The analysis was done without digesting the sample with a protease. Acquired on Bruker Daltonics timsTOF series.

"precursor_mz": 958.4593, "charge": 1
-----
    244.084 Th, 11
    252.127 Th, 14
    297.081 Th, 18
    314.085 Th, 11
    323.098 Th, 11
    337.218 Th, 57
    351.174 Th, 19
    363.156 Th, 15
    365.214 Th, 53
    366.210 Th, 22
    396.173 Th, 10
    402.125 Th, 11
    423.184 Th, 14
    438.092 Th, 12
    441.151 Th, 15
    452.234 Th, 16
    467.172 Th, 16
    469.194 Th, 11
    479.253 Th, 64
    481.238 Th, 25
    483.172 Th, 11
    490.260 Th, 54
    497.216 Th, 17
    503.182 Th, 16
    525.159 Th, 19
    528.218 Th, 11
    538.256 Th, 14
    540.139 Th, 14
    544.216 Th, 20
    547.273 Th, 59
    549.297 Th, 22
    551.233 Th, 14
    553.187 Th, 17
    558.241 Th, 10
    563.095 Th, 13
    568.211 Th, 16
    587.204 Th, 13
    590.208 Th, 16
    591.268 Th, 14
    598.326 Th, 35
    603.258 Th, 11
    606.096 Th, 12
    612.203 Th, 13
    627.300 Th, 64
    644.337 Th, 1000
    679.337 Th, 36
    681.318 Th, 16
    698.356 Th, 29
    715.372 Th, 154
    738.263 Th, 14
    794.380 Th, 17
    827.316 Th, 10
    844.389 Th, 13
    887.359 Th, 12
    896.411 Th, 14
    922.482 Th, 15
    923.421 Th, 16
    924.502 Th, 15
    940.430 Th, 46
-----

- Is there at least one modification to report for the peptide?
  No modifications to list.

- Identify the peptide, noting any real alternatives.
  * NEAPGPINF [confident]

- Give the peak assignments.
  y(4) at 490.260, y(5) at 547.273, y(6) at 644.337, y(7) at 715.372, y(8) at 844.389, b(2) at 244.084, b(5) at 469.194, b(7) at 679.337, y(6)-NH3 at 627.300, y(7)-NH3 at 698.356, precursor-H2O at 940.430, int PGP at 252.127, int PGPI at 365.214, int PGPIN at 479.253

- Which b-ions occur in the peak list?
  b2, b5 and b7.

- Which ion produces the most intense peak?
  The peak at m/z 644.337 is y(6): the last 6 residues (PGPINF), charge 1+.

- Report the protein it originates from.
  Myosin regulatory light chain 12A (MYL12A, P19105), residues 74 to 82; number of other genes with the same peptide: 1.

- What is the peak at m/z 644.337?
  Peak m/z 644.337 -> y(6): the last 6 residues (PGPINF), charge 1+.